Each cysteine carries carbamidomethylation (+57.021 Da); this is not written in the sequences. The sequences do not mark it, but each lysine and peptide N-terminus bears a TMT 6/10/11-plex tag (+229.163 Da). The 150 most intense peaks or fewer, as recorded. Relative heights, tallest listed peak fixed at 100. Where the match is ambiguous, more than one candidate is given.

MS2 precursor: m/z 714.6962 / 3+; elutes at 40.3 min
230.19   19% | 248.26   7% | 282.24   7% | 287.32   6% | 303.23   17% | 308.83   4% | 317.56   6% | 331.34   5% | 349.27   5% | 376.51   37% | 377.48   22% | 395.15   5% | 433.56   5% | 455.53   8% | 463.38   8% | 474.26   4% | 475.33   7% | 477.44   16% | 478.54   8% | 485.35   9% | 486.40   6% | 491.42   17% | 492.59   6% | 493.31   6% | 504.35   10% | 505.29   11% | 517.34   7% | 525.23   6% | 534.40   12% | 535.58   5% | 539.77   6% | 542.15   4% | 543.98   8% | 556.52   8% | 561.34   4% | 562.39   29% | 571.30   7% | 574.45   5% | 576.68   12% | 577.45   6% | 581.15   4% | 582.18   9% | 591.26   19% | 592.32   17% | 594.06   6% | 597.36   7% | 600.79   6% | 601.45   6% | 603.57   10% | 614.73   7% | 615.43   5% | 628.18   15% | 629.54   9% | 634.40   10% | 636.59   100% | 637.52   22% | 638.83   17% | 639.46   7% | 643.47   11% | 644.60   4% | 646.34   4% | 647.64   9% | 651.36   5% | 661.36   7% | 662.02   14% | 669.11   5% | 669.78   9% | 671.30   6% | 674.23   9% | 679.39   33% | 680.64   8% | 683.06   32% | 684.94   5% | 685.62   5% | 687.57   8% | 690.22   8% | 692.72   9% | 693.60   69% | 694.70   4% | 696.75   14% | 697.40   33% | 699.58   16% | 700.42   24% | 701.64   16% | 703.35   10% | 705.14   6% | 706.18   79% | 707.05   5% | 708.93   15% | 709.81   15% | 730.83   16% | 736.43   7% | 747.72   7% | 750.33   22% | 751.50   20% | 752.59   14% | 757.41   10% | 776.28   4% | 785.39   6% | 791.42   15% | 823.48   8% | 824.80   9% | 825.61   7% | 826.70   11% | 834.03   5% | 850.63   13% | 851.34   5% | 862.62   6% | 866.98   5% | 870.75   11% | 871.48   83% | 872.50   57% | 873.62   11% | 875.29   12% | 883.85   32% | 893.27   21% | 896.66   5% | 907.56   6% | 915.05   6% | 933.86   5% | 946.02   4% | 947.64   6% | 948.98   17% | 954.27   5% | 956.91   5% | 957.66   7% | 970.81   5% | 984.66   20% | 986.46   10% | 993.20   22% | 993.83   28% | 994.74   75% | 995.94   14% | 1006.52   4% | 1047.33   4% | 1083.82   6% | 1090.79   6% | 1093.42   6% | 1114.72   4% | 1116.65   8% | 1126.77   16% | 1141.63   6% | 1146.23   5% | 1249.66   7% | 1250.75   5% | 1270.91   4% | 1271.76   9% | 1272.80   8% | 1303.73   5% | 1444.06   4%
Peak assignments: -
Possible peptides: no confident match

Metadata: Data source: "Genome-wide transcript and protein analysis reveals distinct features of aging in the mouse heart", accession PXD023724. Material from Mus musculus was analysed. Whole hearts lysed in SDS buffer, reduced/alkylated, methanol/chloroform precipitated, Lys-C/trypsin digested, TMT 10-plex labelled, basic reversed-phase fractionated into 24 fractions, LC-MS/MS on Orbitrap Fusion. Sample conditions: strain: Diversity Outbred; material: heart; mixed in run: 10 mice of ages 6, 12 and 18 months, both sexes. Cleavage enzyme: trypsin. How were the spectra acquired? On Orbitrap Fusion, using CID. Fragments were measured at unit resolution, so match them within 0.5 m/z.